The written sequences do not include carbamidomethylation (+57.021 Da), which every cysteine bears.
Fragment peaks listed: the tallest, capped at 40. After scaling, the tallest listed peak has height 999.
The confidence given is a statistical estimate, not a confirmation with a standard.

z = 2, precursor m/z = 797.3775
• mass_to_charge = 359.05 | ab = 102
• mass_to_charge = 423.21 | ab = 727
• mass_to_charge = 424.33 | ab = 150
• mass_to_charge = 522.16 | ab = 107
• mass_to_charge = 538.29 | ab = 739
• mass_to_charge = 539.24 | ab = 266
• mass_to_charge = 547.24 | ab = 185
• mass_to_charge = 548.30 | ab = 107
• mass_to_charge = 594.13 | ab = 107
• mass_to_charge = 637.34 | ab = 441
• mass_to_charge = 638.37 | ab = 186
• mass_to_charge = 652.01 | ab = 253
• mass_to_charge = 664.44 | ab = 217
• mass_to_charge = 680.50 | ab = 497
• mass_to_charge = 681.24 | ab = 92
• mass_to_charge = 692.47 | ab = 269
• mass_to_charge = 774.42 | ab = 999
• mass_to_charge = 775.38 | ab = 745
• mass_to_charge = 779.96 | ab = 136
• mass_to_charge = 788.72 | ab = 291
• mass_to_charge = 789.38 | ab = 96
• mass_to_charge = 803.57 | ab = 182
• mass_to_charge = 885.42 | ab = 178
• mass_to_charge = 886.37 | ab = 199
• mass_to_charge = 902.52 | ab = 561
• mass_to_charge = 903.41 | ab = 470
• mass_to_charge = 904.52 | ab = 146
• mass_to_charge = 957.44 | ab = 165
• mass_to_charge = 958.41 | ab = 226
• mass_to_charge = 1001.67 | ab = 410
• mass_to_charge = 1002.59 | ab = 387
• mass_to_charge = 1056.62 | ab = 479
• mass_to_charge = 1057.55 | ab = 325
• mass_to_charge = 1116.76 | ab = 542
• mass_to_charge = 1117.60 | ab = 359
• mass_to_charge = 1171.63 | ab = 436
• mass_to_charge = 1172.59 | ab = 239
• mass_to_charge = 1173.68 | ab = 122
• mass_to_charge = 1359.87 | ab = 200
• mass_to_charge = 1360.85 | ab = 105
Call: AYGWDVQHVDFTR
Chance of being right: 99%
PTMs: none | Calculated monoisotopic mass: 1592.7372 Da | Error: +2.0 ppm | Matched intensity: 73% | Cleavages seen: 9 of 12 | Residues the ladder does not order: A1-Y2, F11-R13
Ion assignments: 423.21 (y3); 424.33 (y3 isotope); 538.29 (y4); 539.24 (y4 isotope); 637.34 (y5); 638.37 (y5 isotope); 652.01 (y10^2+); 664.44 (a6); 680.50 (y11^2+); 692.47 (b6); 774.42 (y6); 788.72 (parent-18^2+); 803.57 (b7-17); 902.52 (y7); 957.44 (b8); 1001.67 (y8); 1056.62 (b9); 1057.55 (b9 isotope); 1116.76 (y9); 1117.60 (y9 isotope); 1171.63 (b10); 1172.59 (b10 isotope); 1359.87 (y11); 1360.85 (y11 isotope)

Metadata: Sampled organism(s): Cutibacterium granulosum DSM 20700. The protease here was trypsin. How were the spectra acquired? On Orbitrap Fusion Lumos, using CID. Fragment m/z values are accurate only to about 0.5.